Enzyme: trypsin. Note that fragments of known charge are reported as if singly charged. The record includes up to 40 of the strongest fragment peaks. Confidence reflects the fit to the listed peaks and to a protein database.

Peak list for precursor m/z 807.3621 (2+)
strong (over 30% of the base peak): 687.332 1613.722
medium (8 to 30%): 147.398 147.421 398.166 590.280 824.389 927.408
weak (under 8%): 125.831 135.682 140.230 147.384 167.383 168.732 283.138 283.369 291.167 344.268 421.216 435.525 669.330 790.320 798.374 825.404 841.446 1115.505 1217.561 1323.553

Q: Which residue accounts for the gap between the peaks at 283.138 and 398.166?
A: The gap equals 115.028 and corresponds to aspartate (D), which has a residue mass of 115.027.

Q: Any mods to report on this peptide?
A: No, there is none to report.

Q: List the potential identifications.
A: PGQDTYQHPPSDGSK
ID confidence: 0.99

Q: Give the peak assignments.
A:
m/z 291.167: y3
m/z 590.280: y6
m/z 687.332: y7
m/z 824.389: y8
m/z 1115.505: y10
m/z 283.138: b3
m/z 398.166: b4
m/z 927.408: b8
m/z 1323.553: b12
m/z 669.330: y7-H2O
m/z 798.374: precursor-H2O 2+
m/z 1613.722: precursor

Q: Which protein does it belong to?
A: Aconitate hydratase, mitochondrial (LOC118264042, A0A9R0CX38, Spodoptera frugiperda), residues 545 to 559; it is shared, with other genes numbering 1.

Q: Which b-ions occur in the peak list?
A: b3, b4, b8 and b12.

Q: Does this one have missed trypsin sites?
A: Missed cleavages: none.

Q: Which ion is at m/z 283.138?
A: For m/z 283.138, the assignment is b3: the first 3 residues (PGQ), charge 1+.